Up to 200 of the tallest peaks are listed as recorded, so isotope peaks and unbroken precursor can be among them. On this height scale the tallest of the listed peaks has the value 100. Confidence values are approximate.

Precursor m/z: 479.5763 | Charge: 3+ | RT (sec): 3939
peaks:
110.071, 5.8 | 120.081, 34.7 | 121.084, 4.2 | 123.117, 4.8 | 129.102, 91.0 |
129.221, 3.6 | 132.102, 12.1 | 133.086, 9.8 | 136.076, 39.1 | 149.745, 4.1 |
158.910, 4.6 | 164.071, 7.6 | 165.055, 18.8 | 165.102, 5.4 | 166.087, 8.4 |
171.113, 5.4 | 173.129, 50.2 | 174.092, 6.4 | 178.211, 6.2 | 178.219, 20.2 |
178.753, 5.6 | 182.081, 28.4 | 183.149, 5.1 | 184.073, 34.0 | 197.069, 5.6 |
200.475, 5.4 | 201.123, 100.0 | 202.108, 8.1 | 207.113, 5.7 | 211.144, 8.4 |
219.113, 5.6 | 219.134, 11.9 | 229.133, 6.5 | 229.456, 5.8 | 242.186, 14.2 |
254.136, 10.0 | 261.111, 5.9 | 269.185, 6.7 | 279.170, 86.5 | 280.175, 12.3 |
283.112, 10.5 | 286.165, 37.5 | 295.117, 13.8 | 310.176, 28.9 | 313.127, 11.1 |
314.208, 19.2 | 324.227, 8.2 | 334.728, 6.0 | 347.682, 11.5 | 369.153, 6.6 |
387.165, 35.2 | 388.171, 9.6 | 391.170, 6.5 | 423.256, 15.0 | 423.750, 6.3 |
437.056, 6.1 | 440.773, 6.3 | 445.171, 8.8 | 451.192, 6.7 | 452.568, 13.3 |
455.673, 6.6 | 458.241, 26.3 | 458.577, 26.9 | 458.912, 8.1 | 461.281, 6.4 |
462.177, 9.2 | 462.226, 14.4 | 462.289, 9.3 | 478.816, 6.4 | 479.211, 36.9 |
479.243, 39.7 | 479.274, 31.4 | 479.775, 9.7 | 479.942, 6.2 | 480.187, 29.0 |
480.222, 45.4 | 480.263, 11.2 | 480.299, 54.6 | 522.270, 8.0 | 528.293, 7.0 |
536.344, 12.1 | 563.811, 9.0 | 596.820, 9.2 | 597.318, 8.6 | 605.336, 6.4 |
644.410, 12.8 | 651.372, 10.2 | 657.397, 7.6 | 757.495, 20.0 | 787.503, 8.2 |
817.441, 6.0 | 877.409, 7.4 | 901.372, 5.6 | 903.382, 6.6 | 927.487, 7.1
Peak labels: 182.08 [y1 +Y] | 310.18 [y2 +K] | 423.26 [y3 +L] | 536.34 [y4 +L] | 651.37 [y5 +D] | 927.49 [y7 +EF] | 528.29 [y8(2+) +K] | 563.81 [y9(2+) +A] | 901.37 [b7] | 451.19 [b7(2+)] | 164.07 [y1-H2O] | 283.11 [a2] | 458.24 [precursor-CH4SO(3+)] | 120.08 [immonium F] | 136.08 [immonium Y] | 121.08 [immonium F isotope] | 458.58 [precursor-CH4SO(3+) isotope] | 458.91 [precursor-CH4SO(3+) 2nd isotope]
Best match: M[Oxidation]YAKEFDLLKY (confidence 0.99)
Explained intensity: 19%
Backbone bonds with an ion: 8 of 10
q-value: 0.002
Source protein: Flavin-containing monooxygenase 5 (FMO5, P49326)
Position in protein: 94-104
Observed mass: 1435.707 Da
Residues the ladder does not order: M1-Y2, E5-F6

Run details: The biological source of the sample is Homo sapiens. Sample details: extract: HLA-I bound peptides (immunoprecipitation). No protease step here; the peptides were measured undigested. Setup: Orbitrap Fusion Lumos, HCD.